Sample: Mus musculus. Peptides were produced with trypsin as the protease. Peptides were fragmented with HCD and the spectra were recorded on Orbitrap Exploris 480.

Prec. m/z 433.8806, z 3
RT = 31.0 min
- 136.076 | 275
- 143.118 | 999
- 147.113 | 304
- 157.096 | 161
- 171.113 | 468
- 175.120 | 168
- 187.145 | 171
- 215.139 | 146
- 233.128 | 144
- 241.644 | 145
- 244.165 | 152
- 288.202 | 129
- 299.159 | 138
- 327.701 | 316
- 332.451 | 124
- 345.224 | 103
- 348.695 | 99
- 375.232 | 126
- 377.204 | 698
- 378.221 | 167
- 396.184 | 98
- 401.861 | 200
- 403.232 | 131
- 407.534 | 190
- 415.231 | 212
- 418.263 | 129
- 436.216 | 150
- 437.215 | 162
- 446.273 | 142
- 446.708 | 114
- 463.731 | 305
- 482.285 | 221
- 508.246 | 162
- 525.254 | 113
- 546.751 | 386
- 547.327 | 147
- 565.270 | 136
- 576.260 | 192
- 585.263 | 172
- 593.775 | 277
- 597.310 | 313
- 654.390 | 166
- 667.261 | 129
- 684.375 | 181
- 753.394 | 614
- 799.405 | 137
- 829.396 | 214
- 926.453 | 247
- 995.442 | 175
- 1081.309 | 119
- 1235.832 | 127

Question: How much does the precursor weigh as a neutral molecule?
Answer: That works out to 1298.620 Da: (m/z − 1.00728) × 3.

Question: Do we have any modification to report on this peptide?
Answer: No modifications to list.

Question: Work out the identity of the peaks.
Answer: 175.120 -> y(1) +R | 375.232 -> y(3) +LS | 446.273 -> y(4) +A | 547.327 -> y(5) +T | 684.375 -> y(6) +H | 799.405 -> y(7) +D | 508.246 -> y(9)(2+) +SE | 565.270 -> y(10)(2+) +N | 593.775 -> y(11)(2+) +G | 396.184 -> y(11)(3+) | 171.113 -> b(2) +LG | 585.263 -> y(11)-17(2+) | 143.118 -> a(2)

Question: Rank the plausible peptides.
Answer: LGNSEDHTALSR
Estimated probability: 0.99